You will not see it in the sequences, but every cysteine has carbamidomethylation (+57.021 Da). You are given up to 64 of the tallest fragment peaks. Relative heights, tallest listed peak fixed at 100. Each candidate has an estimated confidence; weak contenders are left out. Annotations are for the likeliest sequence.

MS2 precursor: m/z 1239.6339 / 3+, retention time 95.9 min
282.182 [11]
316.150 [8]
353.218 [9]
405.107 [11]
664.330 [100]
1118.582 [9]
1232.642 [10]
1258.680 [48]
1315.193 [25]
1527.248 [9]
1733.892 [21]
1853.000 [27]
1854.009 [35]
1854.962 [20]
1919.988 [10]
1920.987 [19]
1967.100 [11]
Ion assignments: PIA internal 282.182 | SLD internal 316.150 | PIAA internal 353.218 | DCE internal 405.107 | y5 664.330 | y22^2 1258.680 | y23^2 1315.193 | y14 1733.892 | y16 1919.988 | y16 13C 1920.987
Possible identities:
- AASLDCEDLLLPIAAMLSVENVFIRPVDPEYQK (60%)
Observed mass: 3715.880 Da

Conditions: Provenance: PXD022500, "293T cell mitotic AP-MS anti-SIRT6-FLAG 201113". The sample is from Homo sapiens. Enzyme used for proteolysis: trypsin. Instrument and fragmentation method: Q Exactive HF, HCD.